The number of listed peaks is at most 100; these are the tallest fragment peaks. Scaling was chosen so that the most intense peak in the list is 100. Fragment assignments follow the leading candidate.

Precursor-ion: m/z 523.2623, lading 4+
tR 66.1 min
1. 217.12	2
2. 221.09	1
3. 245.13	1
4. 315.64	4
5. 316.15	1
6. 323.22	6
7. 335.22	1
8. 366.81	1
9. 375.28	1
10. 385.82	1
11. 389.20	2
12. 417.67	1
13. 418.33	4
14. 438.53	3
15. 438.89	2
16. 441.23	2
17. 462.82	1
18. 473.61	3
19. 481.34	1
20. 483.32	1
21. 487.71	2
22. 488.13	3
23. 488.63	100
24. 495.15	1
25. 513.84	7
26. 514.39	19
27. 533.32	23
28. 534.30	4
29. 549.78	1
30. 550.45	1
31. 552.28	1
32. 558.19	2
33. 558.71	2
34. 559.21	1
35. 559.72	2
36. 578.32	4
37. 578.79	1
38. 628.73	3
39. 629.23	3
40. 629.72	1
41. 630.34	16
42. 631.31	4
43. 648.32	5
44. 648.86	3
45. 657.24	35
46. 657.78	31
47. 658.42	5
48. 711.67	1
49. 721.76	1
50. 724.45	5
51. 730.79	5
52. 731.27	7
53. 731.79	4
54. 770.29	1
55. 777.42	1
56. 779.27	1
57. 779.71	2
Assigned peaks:
y3 +HER	441.23
y9^2	578.32
y10^2 +T	628.73
y11^2 +G	657.24
y12^2 +F	730.79
b1 +(tmtpro)-I	418.33
b2 +D	533.32
b3 +P	630.34
y13-NH3^3 or y13-H2O^3	514.39
b2 M+1	534.30
b3 M+1	631.31
Candidate: (tmtpro)-IDPFGTGHYELDHER (prob. 0.99)
Molecular formula: C87[13C]7H137N23[15N]2O29; Intensity explained: 35%; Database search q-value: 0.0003; Measured neutral mass: 2089.020 Da

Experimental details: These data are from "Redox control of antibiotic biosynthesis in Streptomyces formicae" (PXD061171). The sample was sourced from Streptomyces formicae. Peptides were generated by digestion with trypsin. Acquired on Orbitrap Eclipse with CID. Expect fragment mass errors of up to 0.5 m/z.